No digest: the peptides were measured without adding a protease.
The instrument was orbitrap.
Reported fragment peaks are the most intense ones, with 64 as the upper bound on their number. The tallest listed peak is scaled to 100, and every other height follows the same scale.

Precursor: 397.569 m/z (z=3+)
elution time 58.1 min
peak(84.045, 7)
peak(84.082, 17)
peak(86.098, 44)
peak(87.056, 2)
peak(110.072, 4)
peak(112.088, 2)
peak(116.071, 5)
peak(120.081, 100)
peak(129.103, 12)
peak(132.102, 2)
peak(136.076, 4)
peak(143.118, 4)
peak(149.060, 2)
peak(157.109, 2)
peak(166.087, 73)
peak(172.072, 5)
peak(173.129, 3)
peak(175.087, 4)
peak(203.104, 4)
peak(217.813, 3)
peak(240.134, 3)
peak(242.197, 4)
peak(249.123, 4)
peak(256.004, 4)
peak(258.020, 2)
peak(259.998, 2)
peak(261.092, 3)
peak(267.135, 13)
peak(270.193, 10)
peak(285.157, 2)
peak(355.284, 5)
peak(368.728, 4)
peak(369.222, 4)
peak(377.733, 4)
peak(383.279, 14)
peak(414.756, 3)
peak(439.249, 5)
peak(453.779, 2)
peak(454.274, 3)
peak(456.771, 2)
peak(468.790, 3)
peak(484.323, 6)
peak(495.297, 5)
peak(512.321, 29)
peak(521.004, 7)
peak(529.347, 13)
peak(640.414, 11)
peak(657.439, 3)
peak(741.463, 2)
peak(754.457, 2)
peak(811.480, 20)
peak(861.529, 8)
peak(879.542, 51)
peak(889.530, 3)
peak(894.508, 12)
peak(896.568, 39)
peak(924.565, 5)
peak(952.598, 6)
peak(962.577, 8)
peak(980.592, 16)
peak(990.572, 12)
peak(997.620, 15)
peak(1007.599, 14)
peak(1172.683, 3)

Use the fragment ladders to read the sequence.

The precursor m/z of 397.569 at charge 3+ translates to a neutral mass of 1189.685 Da.

Reading from the N-terminal end, the b series starts at a proton (1.007):
b2 270.193: +269.186 = a mass that would fit L/I + R
b3 383.279: +113.086 = L/I
b4 512.321: +129.042 = E
b5 640.414: +128.093 = K
b6 754.457: +114.043 = N
b7 811.480: +57.023 = G
b8 924.565: +113.085 = L/I
What remains between the final b ion and the whole peptide (MH+, less water)? 248.12 = a mass that would fit F + T

From these steps alone: <gap 269.186>LEKNGL<gap 248.12>. Leu and Ile weigh the same, so both are written L.

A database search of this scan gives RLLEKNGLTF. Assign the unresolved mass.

- RL: calculated 269.185, observed 269.186
- TF: calculated 248.116, observed 248.12
Whole peptide: calculated 1189.682 Da, measured 1189.685.

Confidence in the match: 0.99
Assignments: 120.08 = imm. F | 166.09 = y(1)+ | 86.10 = imm. L/I | 896.57 = a(8)+ | 512.32 = b(4)+ | 811.48 = b(7)+ | 84.08 = imm. K-NH3 | 1007.60 = b(9)-H2O+ | 383.28 = b(3)+ | 267.14 = y(2)+ | 640.41 = b(5)+ | 270.19 = b(2)+ | 84.05 = imm. E-H2O | 484.32 = a(4)+ | 355.28 = a(3)+ | 172.07 = NG internal | 495.30 = b(4)-NH3+ | 924.57 = b(8)+ | 369.22 = b(6)-NH3++ | 368.73 = b(6)-H2O++ | 377.73 = b(6)++ | 242.20 = a(2)+ | 249.12 = y(2)-H2O+ | 454.27 = b(8)-NH3++ | 87.06 = imm. N | 285.16 = NGL internal | 112.09 = imm. R-NH3 | 754.46 = b(6)+ | 453.78 = b(8)-H2O++